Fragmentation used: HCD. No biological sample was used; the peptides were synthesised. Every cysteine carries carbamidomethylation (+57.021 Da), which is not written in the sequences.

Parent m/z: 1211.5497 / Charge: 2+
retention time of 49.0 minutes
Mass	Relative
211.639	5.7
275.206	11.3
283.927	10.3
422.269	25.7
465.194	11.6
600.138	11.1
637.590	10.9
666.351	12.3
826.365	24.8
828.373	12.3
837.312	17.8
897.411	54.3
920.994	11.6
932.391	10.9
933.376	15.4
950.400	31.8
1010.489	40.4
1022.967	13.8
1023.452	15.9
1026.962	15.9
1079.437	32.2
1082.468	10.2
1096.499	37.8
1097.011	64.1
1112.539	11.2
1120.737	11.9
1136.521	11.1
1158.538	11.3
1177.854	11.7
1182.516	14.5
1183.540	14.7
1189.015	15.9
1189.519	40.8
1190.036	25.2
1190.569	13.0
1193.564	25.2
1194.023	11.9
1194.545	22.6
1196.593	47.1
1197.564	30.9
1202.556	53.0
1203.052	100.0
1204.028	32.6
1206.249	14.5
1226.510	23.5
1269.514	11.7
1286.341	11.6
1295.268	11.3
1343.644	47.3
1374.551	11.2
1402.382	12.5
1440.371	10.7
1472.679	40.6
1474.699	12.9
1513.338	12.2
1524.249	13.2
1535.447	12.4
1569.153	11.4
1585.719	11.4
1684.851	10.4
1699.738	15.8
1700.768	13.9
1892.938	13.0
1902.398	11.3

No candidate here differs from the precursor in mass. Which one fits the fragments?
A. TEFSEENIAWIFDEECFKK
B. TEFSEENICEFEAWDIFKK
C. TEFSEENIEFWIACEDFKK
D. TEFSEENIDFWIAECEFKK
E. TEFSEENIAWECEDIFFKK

C, which is TEFSEENIEFWIACEDFKK.

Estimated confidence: high, 99%
Matched peaks:
y2	275.206
y3	422.269
b4	465.194
y5	666.351
y6	826.365
b7	837.312
y7	897.411
b8-H2O	932.391
b8-NH3	933.376
b8	950.400
y8	1010.489
y16++	1022.967
b9	1079.437
y17++	1096.499
y17++ isotope	1097.011
y9	1196.593
precursor-H2O++	1202.556
precursor-NH3++	1203.052
b10	1226.510
y10	1343.644
y11	1472.679